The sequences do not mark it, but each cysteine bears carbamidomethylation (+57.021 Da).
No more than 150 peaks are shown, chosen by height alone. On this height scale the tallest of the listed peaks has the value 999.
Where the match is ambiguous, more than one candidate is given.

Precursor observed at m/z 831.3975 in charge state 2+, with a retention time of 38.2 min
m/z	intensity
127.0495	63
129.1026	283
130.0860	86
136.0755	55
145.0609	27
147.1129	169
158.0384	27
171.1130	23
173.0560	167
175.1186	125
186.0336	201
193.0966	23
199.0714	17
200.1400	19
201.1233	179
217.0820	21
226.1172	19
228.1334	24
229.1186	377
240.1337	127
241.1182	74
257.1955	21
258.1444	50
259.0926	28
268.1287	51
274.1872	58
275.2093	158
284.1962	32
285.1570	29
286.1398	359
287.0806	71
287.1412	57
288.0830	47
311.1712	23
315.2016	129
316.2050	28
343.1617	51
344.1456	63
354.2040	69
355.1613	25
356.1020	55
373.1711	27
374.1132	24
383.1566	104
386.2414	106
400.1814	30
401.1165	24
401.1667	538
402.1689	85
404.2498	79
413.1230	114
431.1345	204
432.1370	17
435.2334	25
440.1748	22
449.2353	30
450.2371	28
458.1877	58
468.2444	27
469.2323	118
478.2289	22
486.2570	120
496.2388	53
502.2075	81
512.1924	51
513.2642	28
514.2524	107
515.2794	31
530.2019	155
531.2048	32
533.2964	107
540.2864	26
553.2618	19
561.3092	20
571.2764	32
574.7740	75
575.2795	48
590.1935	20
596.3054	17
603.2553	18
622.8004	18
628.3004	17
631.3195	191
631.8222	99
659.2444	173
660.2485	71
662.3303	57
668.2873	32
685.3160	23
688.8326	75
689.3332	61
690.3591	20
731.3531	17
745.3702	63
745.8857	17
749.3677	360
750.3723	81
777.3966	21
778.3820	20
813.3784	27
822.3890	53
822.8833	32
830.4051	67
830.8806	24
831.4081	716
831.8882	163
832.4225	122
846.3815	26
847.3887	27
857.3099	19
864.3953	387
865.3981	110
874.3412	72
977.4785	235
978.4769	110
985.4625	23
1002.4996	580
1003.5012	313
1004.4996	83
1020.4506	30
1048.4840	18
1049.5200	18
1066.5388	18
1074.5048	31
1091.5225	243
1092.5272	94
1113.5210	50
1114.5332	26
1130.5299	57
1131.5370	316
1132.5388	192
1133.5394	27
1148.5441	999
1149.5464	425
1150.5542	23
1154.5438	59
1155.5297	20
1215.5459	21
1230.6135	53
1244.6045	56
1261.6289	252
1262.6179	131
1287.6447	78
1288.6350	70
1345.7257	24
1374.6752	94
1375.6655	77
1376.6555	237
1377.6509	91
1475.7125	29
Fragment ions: 129.1026 y1-H2O+ | 130.0860 y1-NH3+ | 145.0609 a2+ | 147.1129 y1+ | 171.1130 int(LG) | 173.0560 b2+ | 199.0714 int(SE-H2O) | 200.1400 int(NL-CO) | 201.1233 int(DL-CO) | 217.0820 int(SE) | 228.1334 int(NL) | 229.1186 int(DL) | 257.1955 y2-H2O+ | 258.1444 a3+ | 259.0926 int(EE) | 268.1287 b3-H2O+ | 275.2093 y2+ | 285.1570 int(LGN) | 286.1398 b3+ | 287.1412 b3+ isotope | 343.1617 int(NLD) | 344.1456 int(DLD) | 373.1711 a4+ | 383.1566 b4-H2O+ | 386.2414 y3-H2O+ | 400.1814 int(DLGN) | 401.1667 b4+ | 402.1689 b4+ isotope | 404.2498 y3+ | 486.2570 a5+ | 496.2388 b5-H2O+ | 514.2524 b5+ | 515.2794 y4-H2O+ | 533.2964 y4+ | 553.2618 b6-H2O+ | 571.2764 b6+ | 574.7740 y10++ | 575.2795 y10++ isotope | 622.8004 y11-NH3++ | 631.3195 y11++ | 631.8222 y11++ isotope | 662.3303 y5+ | 668.2873 b7-NH3+ | 685.3160 b7+ | 688.8326 y12++ | 689.3332 y12++ isotope | 731.3531 y6-H2O+ | 745.3702 y13++ | 749.3677 y6+ | 750.3723 y6+ isotope | 822.3890 parent-H2O++ | 822.8833 parent-H2O++ isotope | 846.3815 y7-H2O+ | 847.3887 y7-H2O+ isotope | 864.3953 y7+ | 865.3981 y7+ isotope | 977.4785 y8+ | 978.4769 y8+ isotope | 1074.5048 y9-NH3+ | 1091.5225 y9+ | 1092.5272 y9+ isotope | 1130.5299 y10-H2O+ | 1148.5441 y10+ | 1149.5464 y10+ isotope | 1150.5542 y10+ 2nd isotope | 1244.6045 y11-NH3+ | 1261.6289 y11+ | 1376.6555 y12+ | 1377.6509 y12+ isotope
First choice: GDLDLGNLDSEEEKK (confidence 99%)
Calculated mass: 1660.7792 Da
Precursor error: +0.8 ppm
Matched intensity: 57%
Neutral mass: 1660.780 Da

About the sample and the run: For digestion, trypsin was used. Mass spectrometer: Q Exactive Plus. Fragmentation method: HCD.